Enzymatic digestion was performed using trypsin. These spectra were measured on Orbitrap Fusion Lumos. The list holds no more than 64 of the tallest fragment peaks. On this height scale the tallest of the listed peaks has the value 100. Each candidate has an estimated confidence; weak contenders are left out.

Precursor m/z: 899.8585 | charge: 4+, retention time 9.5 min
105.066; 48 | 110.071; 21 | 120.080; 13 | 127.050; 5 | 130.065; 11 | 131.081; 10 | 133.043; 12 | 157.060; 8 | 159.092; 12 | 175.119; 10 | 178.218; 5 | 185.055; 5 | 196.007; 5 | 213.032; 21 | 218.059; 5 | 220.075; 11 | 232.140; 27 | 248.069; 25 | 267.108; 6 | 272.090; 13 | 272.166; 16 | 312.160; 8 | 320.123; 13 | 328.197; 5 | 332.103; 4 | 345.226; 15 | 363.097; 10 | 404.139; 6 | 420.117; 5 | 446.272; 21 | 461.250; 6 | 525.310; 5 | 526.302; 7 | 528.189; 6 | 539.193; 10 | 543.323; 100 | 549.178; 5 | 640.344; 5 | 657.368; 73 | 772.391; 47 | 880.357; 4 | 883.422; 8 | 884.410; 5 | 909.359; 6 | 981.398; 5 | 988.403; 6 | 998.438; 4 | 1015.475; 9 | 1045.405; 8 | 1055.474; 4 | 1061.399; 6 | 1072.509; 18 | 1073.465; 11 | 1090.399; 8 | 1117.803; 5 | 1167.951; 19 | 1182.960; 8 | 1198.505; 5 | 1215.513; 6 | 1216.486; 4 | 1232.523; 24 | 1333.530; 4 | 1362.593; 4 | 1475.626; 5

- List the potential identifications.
  - SC[+57.0215]DGFLTC[+57.0215]HEC[+57.0215]LQSHEC[+57.0215]GWC[+57.0215]GNEDNPTLGR - 99%

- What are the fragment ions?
  175.119 (y1), 232.140 (y2), 345.226 (y3), 446.272 (y4), 543.323 (y5), 272.166 (y5^2), 657.368 (y6), 772.391 (y7), 1015.475 (y9), 1072.509 (y10), 1232.523 (y11), 1475.626 (y13), 248.069 (b2), 363.097 (b3), 420.117 (b4), 1061.399 (b17^2), 1182.960 (b19^2), 328.197 (y3-NH3), 525.310 (y5-H2O), 526.302 (y5-NH3), 640.344 (y6-NH3), 883.422 (y8-H2O), 884.410 (y8-NH3), 998.438 (y9-NH3), 1055.474 (y10-NH3), 1215.513 (y11-NH3), 549.178 (b5-H2O), 220.075 (a2), 218.059 (int. C[+57.0215]G), 267.108 (int. HE), 320.123 (int. DGF), 332.103 (int. C[+57.0215]GN), 404.139 (int. C[+57.0215]GW), 528.189 (int. TC[+57.0215]HE), 110.071 (H immonium), 120.080 (F immonium), 133.043 (C(cam) immonium), 159.092 (W immonium)

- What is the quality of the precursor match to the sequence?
  That is an error of -0.5 ppm, since the calculated m/z is 899.8590.

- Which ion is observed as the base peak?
  The ion y5 accounts for m/z 543.323: the last 5 residues (PTLGR), charge 1+.

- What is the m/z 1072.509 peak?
  At m/z 1072.509: y10, corresponding to the last 10 residues (GNEDNPTLGR), charge 1+.

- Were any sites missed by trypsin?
  None were missed.